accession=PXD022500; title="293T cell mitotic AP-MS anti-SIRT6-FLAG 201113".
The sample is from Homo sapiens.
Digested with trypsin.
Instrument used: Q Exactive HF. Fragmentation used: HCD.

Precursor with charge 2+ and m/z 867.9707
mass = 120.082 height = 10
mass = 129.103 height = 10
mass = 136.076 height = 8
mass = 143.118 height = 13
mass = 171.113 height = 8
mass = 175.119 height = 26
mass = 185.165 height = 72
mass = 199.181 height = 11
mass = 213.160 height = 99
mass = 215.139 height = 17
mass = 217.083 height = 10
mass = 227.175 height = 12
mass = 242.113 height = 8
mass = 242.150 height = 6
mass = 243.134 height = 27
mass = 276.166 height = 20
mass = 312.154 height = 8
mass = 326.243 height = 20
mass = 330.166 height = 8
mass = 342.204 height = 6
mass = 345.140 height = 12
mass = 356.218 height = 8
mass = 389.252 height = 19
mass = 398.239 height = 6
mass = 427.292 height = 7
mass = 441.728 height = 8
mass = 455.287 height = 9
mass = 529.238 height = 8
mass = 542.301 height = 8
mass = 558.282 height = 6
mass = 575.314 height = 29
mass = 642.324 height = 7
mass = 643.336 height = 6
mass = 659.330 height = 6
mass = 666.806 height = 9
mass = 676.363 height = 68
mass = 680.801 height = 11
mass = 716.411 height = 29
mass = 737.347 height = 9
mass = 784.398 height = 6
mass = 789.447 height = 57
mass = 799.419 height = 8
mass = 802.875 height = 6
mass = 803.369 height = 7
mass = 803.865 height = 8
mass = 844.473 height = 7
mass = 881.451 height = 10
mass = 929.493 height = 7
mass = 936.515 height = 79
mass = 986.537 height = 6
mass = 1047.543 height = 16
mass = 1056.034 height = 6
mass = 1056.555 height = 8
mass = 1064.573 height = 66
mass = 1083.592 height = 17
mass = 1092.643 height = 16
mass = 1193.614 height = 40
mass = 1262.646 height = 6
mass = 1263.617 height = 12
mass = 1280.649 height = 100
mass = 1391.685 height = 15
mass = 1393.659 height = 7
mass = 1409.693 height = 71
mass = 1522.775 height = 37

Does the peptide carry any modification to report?
Yes, report carbamidomethylation on E11.

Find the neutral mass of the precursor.
1733.927 Da, from (m/z − 1.00728) × 2.

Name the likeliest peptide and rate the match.
VLLESEQFLTE(+57.02)LTR, probability 0.90

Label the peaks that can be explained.
immonium F = 120.08 | y1 = 175.12 | a2 = 185.17 | int(LL-CO) = 199.18 | b2 = 213.16 | int(LT) = 215.14 | int(ES) = 217.08 | int(LL) = 227.18 | int(LE) = 243.13 | y2 = 276.17 | int(LES-H2O) = 312.15 | b3 = 326.24 | int(LES) = 330.17 | int(SEQ) = 345.14 | int(LLE) = 356.22 | y3 = 389.25 | a4 = 427.29 | b4 = 455.29 | y4-NH3 = 558.28 | y4 = 575.31 | y5-NH3 = 659.33 | y5 = 676.36 | y6 = 789.45 | b7 = 799.42 | y7 = 936.52 | y8-NH3 = 1047.54 | y8 = 1064.57 | y9 = 1193.61 | y10-H2O = 1262.65 | y10-NH3 = 1263.62 | y10 = 1280.65 | y11-H2O = 1391.69 | y11 = 1409.69 | y12 = 1522.78

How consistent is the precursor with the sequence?
The error is +4.0 ppm, given a calculated m/z of 867.9673.

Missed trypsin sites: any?
No.

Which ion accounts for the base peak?
The peak at m/z 1280.649 is y10: the last 10 residues (SEQFLTELTR), charge 1+.